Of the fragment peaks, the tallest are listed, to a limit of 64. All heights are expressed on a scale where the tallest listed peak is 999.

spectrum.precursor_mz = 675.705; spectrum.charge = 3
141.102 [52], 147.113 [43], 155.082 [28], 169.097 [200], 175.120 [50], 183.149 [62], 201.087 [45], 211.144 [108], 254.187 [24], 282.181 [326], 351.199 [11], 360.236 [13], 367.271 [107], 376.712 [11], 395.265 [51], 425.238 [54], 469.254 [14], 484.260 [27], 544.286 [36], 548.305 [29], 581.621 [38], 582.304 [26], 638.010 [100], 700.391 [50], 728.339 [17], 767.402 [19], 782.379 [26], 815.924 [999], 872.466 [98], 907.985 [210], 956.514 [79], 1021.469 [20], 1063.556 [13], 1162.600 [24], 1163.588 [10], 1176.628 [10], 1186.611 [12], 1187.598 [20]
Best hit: LPAIPTNRPSEPHAQLQR
Estimated probability: 99%
Not ruled out: nothing close
Modifications: none
Chemical formula: C88H145N29O26
Matched intensity: 85%
Backbone bonds with an ion: 9 of 17
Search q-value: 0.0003
Protein: Msx2-interacting protein (Spen, Q62504)
Location: 3384-3401
Protein's organism: Mus musculus
Observed mass: 2024.093 Da
Annotated peaks: 175.120 = y1 +R | 376.712 = y6^2 | 425.238 = y7^2 +P | 1162.600 = y10 +PSE | 767.402 = y13^2 +TNR | 815.924 = y14^2 +P | 872.466 = y15^2 +I | 907.985 = y16^2 +A | 956.514 = y17^2 +P | 638.010 = y17^3 | 211.144 = b2 +LP | 282.181 = b3 +A | 395.265 = b4 +I | 1176.628 = b11 | 183.149 = a2 | 254.187 = a3 | 367.271 = a4 | 141.102 = internal-PA-CO | 169.097 = internal-PA | 469.254 = internal-PTNR

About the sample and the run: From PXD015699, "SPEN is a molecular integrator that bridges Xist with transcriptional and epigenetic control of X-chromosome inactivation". Sampled organism(s): Mus musculus. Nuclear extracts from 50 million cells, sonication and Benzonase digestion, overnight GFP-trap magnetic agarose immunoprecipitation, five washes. Recorded for this sample: material: nuclear extract; extract: GFP-trap immunoprecipitate. Enzymatic digestion was performed using trypsin. Precursors were fragmented using HCD; instrument: Q Exactive HF-X.